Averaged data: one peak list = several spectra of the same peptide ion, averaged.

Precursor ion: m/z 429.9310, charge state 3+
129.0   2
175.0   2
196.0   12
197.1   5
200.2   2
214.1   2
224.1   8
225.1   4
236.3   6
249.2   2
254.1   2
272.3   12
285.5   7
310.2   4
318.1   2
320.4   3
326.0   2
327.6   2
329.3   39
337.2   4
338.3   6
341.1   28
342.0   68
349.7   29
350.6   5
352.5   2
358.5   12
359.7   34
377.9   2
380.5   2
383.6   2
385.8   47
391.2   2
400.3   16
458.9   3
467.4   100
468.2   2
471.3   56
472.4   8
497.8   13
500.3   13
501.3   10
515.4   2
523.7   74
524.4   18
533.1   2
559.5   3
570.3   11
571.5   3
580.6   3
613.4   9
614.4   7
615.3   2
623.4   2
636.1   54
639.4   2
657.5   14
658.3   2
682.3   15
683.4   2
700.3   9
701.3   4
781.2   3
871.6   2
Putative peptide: QIIYLSVAKPR
ID confidence: 0.99
Chemical formula: C60H102N16O15
Monoisotopic mass: 1286.7711 Da
Cleavages seen: 9 of 10
Organism: Schizosaccharomyces pombe
Ion assignments:
224.1  b2-H2O
236.3  y4^2+
272.3  y2
329.3  y6^2+
337.2  b3-H2O
338.3  b3-NH3
349.7  y9^3+
359.7  b6^2+
385.8  y7^2+
400.3  y3
467.4  y8^2+
471.3  y4
472.4  y4 iso1
523.7  y9^2+
570.3  y5
580.6  y10^2+
613.4  b5-H2O
639.4  y6-H2O
657.5  y6

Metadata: The sample is from Schizosaccharomyces pombe. The data were collected using CID fragmentation. Fragment masses are of low resolution, good to about 0.5 m/z.